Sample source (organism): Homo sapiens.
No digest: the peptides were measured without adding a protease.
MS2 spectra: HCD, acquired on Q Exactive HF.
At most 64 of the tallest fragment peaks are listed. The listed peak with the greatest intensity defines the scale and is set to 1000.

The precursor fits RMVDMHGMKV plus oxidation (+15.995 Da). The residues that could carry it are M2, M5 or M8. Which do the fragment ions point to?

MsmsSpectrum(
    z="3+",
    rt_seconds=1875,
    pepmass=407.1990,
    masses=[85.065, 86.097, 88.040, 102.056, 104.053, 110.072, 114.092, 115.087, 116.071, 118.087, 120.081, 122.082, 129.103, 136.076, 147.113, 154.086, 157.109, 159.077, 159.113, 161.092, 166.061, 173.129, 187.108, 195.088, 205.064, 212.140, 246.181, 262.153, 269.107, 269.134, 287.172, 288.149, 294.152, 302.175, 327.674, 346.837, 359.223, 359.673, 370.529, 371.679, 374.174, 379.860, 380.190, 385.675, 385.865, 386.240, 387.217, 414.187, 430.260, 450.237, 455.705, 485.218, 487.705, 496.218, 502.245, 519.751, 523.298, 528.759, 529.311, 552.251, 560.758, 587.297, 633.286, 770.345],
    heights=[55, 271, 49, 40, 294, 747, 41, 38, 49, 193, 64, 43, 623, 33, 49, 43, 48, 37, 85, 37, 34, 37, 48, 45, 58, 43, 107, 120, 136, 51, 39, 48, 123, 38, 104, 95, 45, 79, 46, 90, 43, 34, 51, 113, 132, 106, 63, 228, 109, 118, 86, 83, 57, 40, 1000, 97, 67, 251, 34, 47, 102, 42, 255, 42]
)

M8 accounts for y5++ at 294.152, b7++ at 414.187 and b5 at 633.286, which M5 cannot do. The fragment evidence, b7++ at 414.187, b4 at 502.245 and b5 at 633.286, agrees with M8 but not with M2. The modification is assigned to M8: RMVDMHGM(+15.99)KV.

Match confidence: 99%
Fragment assignments:
mz,ion
88.04,Imm-D
104.05,Imm-M
110.07,Imm-H
118.09,y1
195.09,HG internal
205.06,GM(+15.99) internal
246.18,y2
262.15,y5-CH4SO++
269.11,MH internal
288.15,b2
294.15,y5++
327.67,y6-CH4SO++
359.22,a3
359.67,y6++
385.68,b6++
385.87,precursor-CH4SO+++
386.24,y4-CH4SO
387.22,b3
414.19,b7++
450.24,y4
485.22,b4-NH3
487.71,b8++
502.25,b4
523.30,y5-CH4SO
587.30,y5
633.29,b5
770.35,b6